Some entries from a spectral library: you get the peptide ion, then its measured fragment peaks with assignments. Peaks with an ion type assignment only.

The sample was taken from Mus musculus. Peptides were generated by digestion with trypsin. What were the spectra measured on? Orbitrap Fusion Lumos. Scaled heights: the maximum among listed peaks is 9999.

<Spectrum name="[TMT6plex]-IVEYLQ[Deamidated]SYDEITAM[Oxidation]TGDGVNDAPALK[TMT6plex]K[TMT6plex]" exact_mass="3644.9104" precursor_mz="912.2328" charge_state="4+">
<productMz>136.08 230.17 245.08 343.25 366.13 376.28 442.32 507.86 543.38 571.36 657.91 733.53 734.43 735.96 736.46 821.98 847.51 872.50 976.55 1014.71 1045.58 1063.59 1085.74 1208.64 1314.81 1315.81 1341.68 1470.72</productMz>
<abundance>4794 5595 2395 1947 1855 3994 1925 5917 9999 4965 3073 1816 9506 4152 4194 3938 7787 3205 8075 5947 2971 4011 2578 1705 1505 1771 3257 3874</abundance>
<ann>"imm(Y)" "cleaved tag" "int. DE" "b1" "int. SYD" "y1" "b2" "y5^2" "y6^2" "b3" "y8^2" "y2" "b4" "y10^2" "y10^2 13C" "y12^2" "b5" "y13^2" "b6" "y5" "b7-H2O" "b7" "y6" "b8-H2O" "y8" "y8 13C" "b9" "b10"</ann>
</Spectrum>
Probability correct: 0.99

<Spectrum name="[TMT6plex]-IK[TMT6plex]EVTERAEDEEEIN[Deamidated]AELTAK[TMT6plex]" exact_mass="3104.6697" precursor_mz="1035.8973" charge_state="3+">
<productMz>102.05 230.17 241.08 259.09 315.26 343.25 376.28 447.31 548.36 661.44 700.51 749.44 757.95 790.49 815.46 861.52 944.51 976.55 1009.03 1009.53 1029.89 1065.57 1089.64 1114.57 1123.08 1123.58 1223.12</productMz>
<abundance>615 9999 1024 852 762 855 4582 2406 2547 1361 691 700 809 783 4940 6115 1087 2722 2200 3758 658 1418 1048 708 5246 9071 803</abundance>
<ann>"imm(E)" "cleaved tag" "int. EE-H2O" "int. EE" "a1" "b1" "y1" "y2" "y3" "y4" "b2" "b9-NH3^2" "b9^2" "y5" "b10^2" "y6" "b12^2" "y7" "b13^2" "b13^2 13C" "prec-H2O^3" "b14^2" "y8" "b15-NH3^2" "b15^2" "b15^2 13C" "b17^2"</ann>
</Spectrum>
Probability correct: 0.99

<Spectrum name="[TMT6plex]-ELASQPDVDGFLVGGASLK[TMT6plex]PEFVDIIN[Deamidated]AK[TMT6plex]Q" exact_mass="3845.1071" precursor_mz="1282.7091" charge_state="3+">
<productMz>120.08 230.17 331.22 359.21 427.18 429.30 444.30 472.30 504.33 543.33 575.37 612.35 630.36 690.40 730.43 740.41 758.42 803.48 916.56 970.50 1031.59 1069.57 1184.59 1185.60 1388.68 1503.82</productMz>
<abundance>809 9999 1127 3737 874 709 1173 2968 1814 3181 9325 846 3481 3942 1503 1584 4760 1030 1427 1350 950 820 1589 1712 739 1942</abundance>
<ann>"imm(F)" "cleaved tag" "a1" "b1" "int. PDVD" "int. AK[TMT6plex]" "a2" "b2" "y2" "b3" "y3" "b4-H2O" "b4" "y4" "a5" "b5-H2O" "b5" "y5" "y6" "b7" "y7" "b8" "b9" "b9 13C" "b11" "y11"</ann>
</Spectrum>
Probability correct: 0.99

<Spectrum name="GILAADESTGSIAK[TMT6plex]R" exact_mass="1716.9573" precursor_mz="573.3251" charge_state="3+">
<productMz>143.12 157.13 171.11 175.12 185.13 230.17 284.20 355.23 430.78 481.30 515.35 524.82 567.32 580.33 586.39 589.34 603.41 637.85 646.85 673.37 682.37 708.88 717.89 765.43 774.43 843.52 860.55 961.60 1048.63 1292.70</productMz>
<abundance>3047 876 1781 446 907 449 1725 275 275 694 226 2359 273 696 337 4580 215 294 5346 352 9398 622 9999 208 3806 446 416 380 371 233</abundance>
<ann>"a2" "int. LA-CO" "b2" "y1" "int. LA" "cleaved tag" "b3" "b4" "y6^2" "y7^2" "y2-NH3" "y8^2" "prec-H2O^3" "y9-H2O^2" "y3-NH3" "y9^2" "y3" "y10-H2O^2" "y10^2" "y11-H2O^2" "y11^2" "y12-H2O^2" "y12^2" "y13-H2O^2" "y13^2" "y6-NH3" "y6" "y7" "y8" "y10"</ann>
</Spectrum>
Probability correct: 0.99

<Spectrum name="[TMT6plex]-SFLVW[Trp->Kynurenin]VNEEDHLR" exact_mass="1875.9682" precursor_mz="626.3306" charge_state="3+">
<productMz>110.07 175.12 230.17 288.20 290.15 317.20 390.69 408.24 425.26 436.28 456.71 464.27 540.29 549.36 577.35 648.43 651.32 669.33 676.42 780.36 798.37 866.50 894.41 895.39 912.42 965.56 994.46 1011.48 1184.53 1201.56</productMz>
<abundance>309 978 435 549 446 589 335 278 3161 393 301 3706 1126 1103 9999 499 321 1777 4419 544 1929 3593 317 1257 5580 472 509 2805 412 681</abundance>
<ann>"imm(H)" "y1" "cleaved tag" "y2" "int. VW[Trp->Kynurenin]" "b1" "y6-H2O^2" "y3-NH3" "y3" "a2" "y7^2" "b2" "y4" "a3" "b3" "a4" "y5-H2O" "y5" "b4" "y6-H2O" "y6" "b5" "y7-H2O" "y7-NH3" "y7" "b6" "y8-NH3" "y8" "y9-NH3" "y9"</ann>
</Spectrum>
Probability correct: 0.90